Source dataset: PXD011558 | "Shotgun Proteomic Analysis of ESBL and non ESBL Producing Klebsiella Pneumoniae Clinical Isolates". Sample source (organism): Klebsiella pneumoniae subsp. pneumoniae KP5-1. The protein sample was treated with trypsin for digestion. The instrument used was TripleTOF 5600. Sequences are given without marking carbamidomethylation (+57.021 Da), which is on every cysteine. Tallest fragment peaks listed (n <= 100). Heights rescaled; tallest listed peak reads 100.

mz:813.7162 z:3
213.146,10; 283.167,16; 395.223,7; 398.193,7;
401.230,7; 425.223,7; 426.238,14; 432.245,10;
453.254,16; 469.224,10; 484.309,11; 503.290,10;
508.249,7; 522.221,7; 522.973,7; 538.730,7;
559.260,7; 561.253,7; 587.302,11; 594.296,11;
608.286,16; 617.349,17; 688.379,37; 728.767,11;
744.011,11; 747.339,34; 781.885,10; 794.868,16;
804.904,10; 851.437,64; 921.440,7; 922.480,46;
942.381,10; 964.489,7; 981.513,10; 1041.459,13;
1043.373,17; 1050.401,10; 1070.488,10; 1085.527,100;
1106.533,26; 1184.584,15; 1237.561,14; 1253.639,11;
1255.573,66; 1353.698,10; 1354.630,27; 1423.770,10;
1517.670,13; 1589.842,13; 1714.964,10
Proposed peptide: LVTSGECPPENAVYAYANSLQR (high)
Error: -11.0 ppm; Explained intensity: 57%; Bonds covered: 11 of 21; Neutral mass: 2438.127 Da; Stretches of unproven order: L1-S4, G5-E6, P8-E10, N11-A12, S19-R22
Explained peaks: 401.230 (b4); 426.238 (y7++); 503.290 (y4); 587.302 (b6); 617.349 (y5); 688.379 (y6); 747.339 (b7); 851.437 (y7); 922.480 (y8); 1070.488 (b10); 1085.527 (y9); 1184.584 (y10); 1237.561 (b12-H2O); 1255.573 (b12); 1354.630 (b13); 1517.670 (b14)